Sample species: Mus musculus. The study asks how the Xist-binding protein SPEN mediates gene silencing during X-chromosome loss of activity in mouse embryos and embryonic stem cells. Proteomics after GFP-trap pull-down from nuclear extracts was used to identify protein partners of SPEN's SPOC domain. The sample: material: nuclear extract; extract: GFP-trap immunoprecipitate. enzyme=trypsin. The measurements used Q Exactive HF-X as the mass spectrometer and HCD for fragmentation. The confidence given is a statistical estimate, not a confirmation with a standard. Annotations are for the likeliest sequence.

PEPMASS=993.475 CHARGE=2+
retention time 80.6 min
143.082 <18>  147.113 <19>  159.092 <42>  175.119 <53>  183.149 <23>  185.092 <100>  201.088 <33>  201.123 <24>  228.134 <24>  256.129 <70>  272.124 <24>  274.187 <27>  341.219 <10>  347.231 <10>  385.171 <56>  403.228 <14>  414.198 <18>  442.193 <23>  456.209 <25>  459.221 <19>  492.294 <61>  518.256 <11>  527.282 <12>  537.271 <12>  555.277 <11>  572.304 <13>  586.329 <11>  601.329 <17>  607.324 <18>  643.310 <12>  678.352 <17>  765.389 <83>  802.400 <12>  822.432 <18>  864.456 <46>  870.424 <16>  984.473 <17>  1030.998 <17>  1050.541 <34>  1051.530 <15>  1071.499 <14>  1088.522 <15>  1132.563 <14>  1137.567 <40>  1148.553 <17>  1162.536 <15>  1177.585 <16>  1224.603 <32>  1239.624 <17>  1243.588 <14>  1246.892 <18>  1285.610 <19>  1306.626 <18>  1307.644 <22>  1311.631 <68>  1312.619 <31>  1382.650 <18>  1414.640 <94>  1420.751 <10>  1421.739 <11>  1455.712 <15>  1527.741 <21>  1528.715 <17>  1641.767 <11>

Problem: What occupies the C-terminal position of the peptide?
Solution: Residue: arginine (R).

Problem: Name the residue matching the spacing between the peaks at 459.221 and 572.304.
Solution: The separation is 113.083, consistent with leucine or isoleucine (L/I) at residue mass 113.084.

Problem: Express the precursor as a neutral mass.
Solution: By the relation M = (m/z − 1.00728) × 2, M is 1984.935 Da.

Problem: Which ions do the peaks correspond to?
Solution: imm(W) at 159.092, y1 at 175.119, b2 at 201.123, internal NL at 228.134, b5-NH3 at 442.193, b5 at 459.221, y4 at 492.294, b6-NH3 at 555.277, b6 at 572.304, y5 at 607.324, y6 at 678.352, y7 at 765.389, y8 at 864.456, parent-H2O++ at 984.473, y9 at 1050.541, y10 at 1137.567, y11 at 1224.603, y12 at 1311.631, y13 at 1414.640, y14 at 1527.741, y15 at 1641.767

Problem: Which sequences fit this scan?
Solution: {"LSGSNLCSSSWVSADGFLR": "99%"}

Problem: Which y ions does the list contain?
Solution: y1, y4, y5, y6, y7, y8, y9, y10, y11, y12, y13, y14 and y15.

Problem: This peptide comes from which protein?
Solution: Pre-mRNA-processing factor 40 homolog A (Prpf40a, Q9R1C7), residues 33 to 51.

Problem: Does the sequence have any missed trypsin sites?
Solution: The peptide contains none.

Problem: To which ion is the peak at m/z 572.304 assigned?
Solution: m/z 572.304: b6, the first 6 residues (LSGSNL), charge 1+.